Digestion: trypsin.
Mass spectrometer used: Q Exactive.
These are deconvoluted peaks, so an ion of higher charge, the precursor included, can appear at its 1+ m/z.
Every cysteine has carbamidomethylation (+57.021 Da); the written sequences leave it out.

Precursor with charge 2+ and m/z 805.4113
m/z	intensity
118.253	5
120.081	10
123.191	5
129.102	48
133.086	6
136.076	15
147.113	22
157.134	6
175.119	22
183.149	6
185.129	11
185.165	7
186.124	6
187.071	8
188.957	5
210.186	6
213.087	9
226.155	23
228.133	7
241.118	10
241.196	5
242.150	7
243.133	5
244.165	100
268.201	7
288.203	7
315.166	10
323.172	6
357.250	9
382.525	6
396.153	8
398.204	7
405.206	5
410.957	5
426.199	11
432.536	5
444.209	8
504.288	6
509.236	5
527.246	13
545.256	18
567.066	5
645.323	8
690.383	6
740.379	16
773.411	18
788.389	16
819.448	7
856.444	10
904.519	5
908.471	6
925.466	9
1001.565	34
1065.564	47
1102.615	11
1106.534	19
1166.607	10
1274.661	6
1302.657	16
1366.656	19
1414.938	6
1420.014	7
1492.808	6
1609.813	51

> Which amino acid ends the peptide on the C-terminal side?
Lysine (K).

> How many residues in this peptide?
Number of residues: 14.

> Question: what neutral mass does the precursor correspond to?
Computed: 1608.808 Da. Method: (m/z − 1.00728) × 2.

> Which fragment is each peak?
147.113 (y1), 244.165 (y2), 357.250 (y3), 504.288 (y4), 1065.564 (y9), 1166.607 (y10), 186.124 (b2), 315.166 (b3), 444.209 (b4), 545.256 (b5), 856.444 (b8), 1106.534 (b10), 1366.656 (b12), 129.102 (y1-H2O), 226.155 (y2-H2O), 690.383 (y6-CH4SO), 904.519 (y8-CH4SO), 1001.565 (y9-CH4SO), 1102.615 (y10-CH4SO), 426.199 (b4-H2O), 527.246 (b5-H2O), 925.466 (b9-H2O), 1302.657 (b12-CH4SO), 773.411 (precursor-CH4SO^2), 1609.813 (precursor), 187.071 (GE internal), 136.076 (immonium Y)

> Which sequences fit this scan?
KGEETPTLSYM[+15.9949]LPK - near certain, 99%

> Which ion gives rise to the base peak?
The annotation at m/z 244.165 is y2, which stands for the last 2 residues (PK), charge 1+.

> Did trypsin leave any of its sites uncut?
1, after K1.

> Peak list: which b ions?
b2, b3, b4, b5, b8, b10 and b12.

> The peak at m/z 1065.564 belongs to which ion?
It is y9 at m/z 1065.564: the last 9 residues (PTLSYMLPK), charge 1+.